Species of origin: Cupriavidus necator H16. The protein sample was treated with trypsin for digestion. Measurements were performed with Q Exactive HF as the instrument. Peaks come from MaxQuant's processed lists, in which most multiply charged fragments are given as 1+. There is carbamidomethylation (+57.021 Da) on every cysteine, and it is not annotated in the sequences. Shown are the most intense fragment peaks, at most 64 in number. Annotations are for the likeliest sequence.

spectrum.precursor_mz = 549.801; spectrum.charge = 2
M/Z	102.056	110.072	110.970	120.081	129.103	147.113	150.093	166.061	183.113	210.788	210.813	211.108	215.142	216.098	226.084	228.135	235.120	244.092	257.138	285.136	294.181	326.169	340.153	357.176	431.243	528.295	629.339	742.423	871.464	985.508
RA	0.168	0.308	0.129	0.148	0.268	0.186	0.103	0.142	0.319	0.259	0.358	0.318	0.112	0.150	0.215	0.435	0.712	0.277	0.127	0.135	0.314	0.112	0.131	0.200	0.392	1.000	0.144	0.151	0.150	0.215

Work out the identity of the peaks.
y1 +K = 147.113 | y2 +F = 294.181 | y3 +H = 431.243 | y4 +P = 528.295 | y5 +T = 629.339 | y6 +L = 742.423 | y7 +E = 871.464 | y8 +N = 985.508 | b2 +IN = 228.135 | b3 +E = 357.176 | y1-H2O = 129.103 | b2-NH3 = 211.108 | b3-NH3 = 340.153 | int. NE-CO = 216.098 | int. NE-H2O = 226.084 | int. PH = 235.120 | int. NE = 244.092 | int. HF-CO = 257.138 | int. HF = 285.136 | imm(E) = 102.056 | imm(H) = 110.072 | imm(F) = 120.081

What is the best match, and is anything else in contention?
INELTPHFK
Probability: 99%

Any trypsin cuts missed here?
There are none.

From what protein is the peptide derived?
Small ribosomal subunit protein uS15 (rpsO, Q0KCT5), residues 36 to 44.

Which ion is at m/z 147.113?
Ion y1 is the peak at m/z 147.113: the last residue (K), charge 1+.

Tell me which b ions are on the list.
b2 and b3.